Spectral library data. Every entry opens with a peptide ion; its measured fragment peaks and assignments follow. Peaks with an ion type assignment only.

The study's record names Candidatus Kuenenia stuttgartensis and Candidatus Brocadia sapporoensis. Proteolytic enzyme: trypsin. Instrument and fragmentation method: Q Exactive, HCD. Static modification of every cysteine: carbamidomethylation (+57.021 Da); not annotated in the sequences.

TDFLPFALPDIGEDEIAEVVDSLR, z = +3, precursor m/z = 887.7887
* 375.236 -> 100 (y3+)
* 316.167 -> 91 (internal-PFA)
* 364.151 -> 91 (b3+)
* 688.404 -> 80 (y6+)
* 217.083 -> 79 (b2+)
* 589.333 -> 77 (y5+)
* 817.451 -> 73 (y7+)
* 490.266 -> 56 (y4+)
* 189.088 -> 49 (a2+)
* 627.268 -> 43 (internal-PDIGED)
* 300.156 -> 42 (internal-IGE)
* 1245.640 -> 39 (y11+)
* 326.173 -> 36 (internal-LPD)
* 1001.573 -> 34 (y9+)
* 1432.698 -> 32 (y13+ isotope)
* 1431.706 -> 32 (y13+)
* 792.395 -> 30 (b7+)
* 1756.865 -> 26 (y16+)
* 288.204 -> 22 (y2+)
* 302.136 -> 22 (internal-VDS)
* 905.472 -> 18 (b8+)
* 383.196 -> 17 (internal-PDIG)
* 429.253 -> 17 (internal-LPFA)
* 774.380 -> 17 (b7-H2O+)
ID confidence: 99%

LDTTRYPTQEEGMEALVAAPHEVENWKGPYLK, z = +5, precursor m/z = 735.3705
* 798.915 -> 100 (y13++)
* 750.387 -> 60 (b6+)
* 869.953 -> 57 (y15++)
* 919.490 -> 47 (y16++)
* 577.337 -> 45 (y5+)
* 1011.543 -> 34 (y18++)
* 1596.826 -> 30 (y13+)
* 976.535 -> 27 (y17++ isotope)
* 834.433 -> 26 (y14++)
* 587.321 -> 25 (b5+)
* 1362.711 -> 22 (y11+)
* 1233.675 -> 21 (y10+)
* 948.486 -> 21 (b8+)
* 976.028 -> 19 (y17++)
* 1134.595 -> 17 (y9+)
* 332.129 -> 15 (internal-MEA)
* 284.197 -> 15 (internal-ALV)
* 1005.559 -> 14 (y8+)
* 705.444 -> 13 (y6+)
* 930.476 -> 13 (b8-H2O+)
* 261.092 -> 12 (internal-ME)
* 260.199 -> 12 (y2+)
* 790.403 -> 12 (y13-NH3++)
* 520.314 -> 12 (y4+)
* 318.114 -> 12 (internal-EGM)
* 861.440 -> 10 (y15-NH3++)
* 314.174 -> 10 (internal-EAL)
* 364.162 -> 10 (internal-PHE)
* 817.372 -> 10 (b14-H2O++)
* 522.267 -> 10 (internal-TTRY)
* 1205.592 -> 10 (b10+)
* 687.823 -> 10 (b12-NH3++)
* 389.152 -> 9 (internal-GMEA)
* 1392.655 -> 9 (b12+ isotope)
* 300.103 -> 9 (internal-EGM-H2O)
* 532.951 -> 8 (y13+++)
* 687.333 -> 8 (b12-H2O++)
* 722.389 -> 8 (a6+)
* 789.907 -> 8 (y13-H2O++)
* 1738.896 -> 7 (y15+)
* 316.116 -> 7 (internal-EEG)
* 355.237 -> 7 (internal-ALVA)
* 603.298 -> 7 (b10++)
* 1391.651 -> 7 (b12+)
* 1076.073 -> 7 (y19++)
* 258.110 -> 7 (internal-QE)
* 891.507 -> 7 (y7+)
* 359.207 -> 7 (internal-TTR)
ID confidence: 99%